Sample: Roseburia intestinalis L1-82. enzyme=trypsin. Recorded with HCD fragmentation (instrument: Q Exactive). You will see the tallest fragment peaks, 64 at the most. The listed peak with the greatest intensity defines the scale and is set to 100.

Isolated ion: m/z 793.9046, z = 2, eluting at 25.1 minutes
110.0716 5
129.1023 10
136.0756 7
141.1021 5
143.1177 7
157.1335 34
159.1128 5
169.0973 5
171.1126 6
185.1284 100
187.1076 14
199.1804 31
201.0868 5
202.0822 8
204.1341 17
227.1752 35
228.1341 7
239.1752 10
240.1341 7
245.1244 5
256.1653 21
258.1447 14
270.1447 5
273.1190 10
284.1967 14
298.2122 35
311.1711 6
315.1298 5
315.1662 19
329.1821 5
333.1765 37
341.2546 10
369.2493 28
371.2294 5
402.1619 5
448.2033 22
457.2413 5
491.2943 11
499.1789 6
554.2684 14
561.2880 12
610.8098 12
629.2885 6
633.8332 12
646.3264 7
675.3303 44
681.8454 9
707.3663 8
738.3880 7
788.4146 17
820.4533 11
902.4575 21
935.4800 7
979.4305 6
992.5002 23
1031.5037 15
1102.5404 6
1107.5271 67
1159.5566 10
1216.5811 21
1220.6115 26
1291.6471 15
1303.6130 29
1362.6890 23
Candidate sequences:
1. LAVSGGAENINLDEK(cam) (moderate)
Neutral mass: 1585.795 Da
Peaks accounted for: 185.1284 [b2]; 675.3303 [y5]; 333.1765 [y2]; 157.1335 [a2]; 1303.6130 [y12]; 448.2033 [y3]; 902.4575 [y7]; 1216.5811 [y11]; 315.1662 [y2-H2O]; 788.4146 [y6]; 204.1341 [y1]; 1031.5037 [y8]; 187.1076 [y1-NH3]; 258.1447 [int(AVS)]; 284.1967 [b3]; 561.2880 [y4]; 1159.5566 [y10]; 273.1190 [int(SGGA)]; 202.0822 [int(SGG)]; 240.1341 [int(AVS-H2O)]; 228.1341 [int(NI)]; 143.1177 [int(AV-CO)]; 1102.5404 [y9]; 171.1126 [int(AV)]; 201.0868 [int(AE)]; 371.2294 [b4]; 315.1298 [int(AEN)]